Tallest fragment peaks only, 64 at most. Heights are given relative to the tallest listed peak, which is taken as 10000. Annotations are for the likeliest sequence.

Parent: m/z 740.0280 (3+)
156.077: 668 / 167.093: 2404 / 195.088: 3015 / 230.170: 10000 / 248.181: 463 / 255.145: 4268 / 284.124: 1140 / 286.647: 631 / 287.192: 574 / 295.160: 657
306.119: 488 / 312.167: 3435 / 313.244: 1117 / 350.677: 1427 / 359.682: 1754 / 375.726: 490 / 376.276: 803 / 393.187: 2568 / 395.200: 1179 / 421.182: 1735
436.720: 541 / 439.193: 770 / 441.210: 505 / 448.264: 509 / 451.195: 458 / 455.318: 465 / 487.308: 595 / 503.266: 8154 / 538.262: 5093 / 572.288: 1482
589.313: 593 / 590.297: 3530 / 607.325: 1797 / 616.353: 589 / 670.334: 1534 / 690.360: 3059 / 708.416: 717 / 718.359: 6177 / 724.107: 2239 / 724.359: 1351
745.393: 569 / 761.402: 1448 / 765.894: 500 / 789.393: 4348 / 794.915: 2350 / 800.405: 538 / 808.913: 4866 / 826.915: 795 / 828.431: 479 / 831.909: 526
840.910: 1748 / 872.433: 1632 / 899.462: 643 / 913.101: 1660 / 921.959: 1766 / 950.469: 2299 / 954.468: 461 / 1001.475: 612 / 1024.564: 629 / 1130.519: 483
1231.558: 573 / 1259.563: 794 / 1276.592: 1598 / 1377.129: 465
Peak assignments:
255.145 y2 +HV
312.167 y3 +G
441.210 y4 +E
538.262 y5 +P
448.264 y6++ +K(tmt)
1024.564 y7 +E
287.192 b1 +(tmt)-G
503.266 b3 +TD
590.297 b4 +S
718.359 b5 +Q
789.393 b6 +A
840.910 b11++
572.288 b4-H2O
872.433 b7-CH4SO
1001.475 b8-CH4SO
1130.519 b9-CH4SO
1259.563 b10-CH4SO
831.909 b11-H2O++
690.360 a5
761.402 a6
284.124 int. PEG
421.182 int. PEGH
616.353 int. EEK(tmt)
745.393 int. EEEK(tmt)
230.170 intact tag
Sequences that fit:
1. (tmt)-GTDSQAM(ox)EEEK(tmt)PEGHV 0.99
PTMs: a TMT 6/10/11-plex tag on the N-terminus, oxidation on M7 and a TMT 6/10/11-plex tag on K11 | Precursor mass error: -0.2 ppm | Share of listed intensity explained: 57% | Bonds covered: 11 of 15 | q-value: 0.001 | Protein: Peptidyl-prolyl cis-trans isomerase FKBP5 (FKBP5, Q13451) | Location: 442-457 | Neutral mass: 2217.062 Da | Order taken from the database: T2-D3, M7-E9, H15-V16

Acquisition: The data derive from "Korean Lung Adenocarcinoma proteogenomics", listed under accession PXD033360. Derived from Homo sapiens. Sample details: material: lung tissue; clinical group: never-smoker lung adenocarcinoma without EGFR or ALK alteration; extract: tryptic peptides, high-pH reversed-phase fraction, global proteome; fraction: 22. Digestion enzyme: trypsin. Spectra were acquired by HCD fragmentation; the instrument was Q Exactive.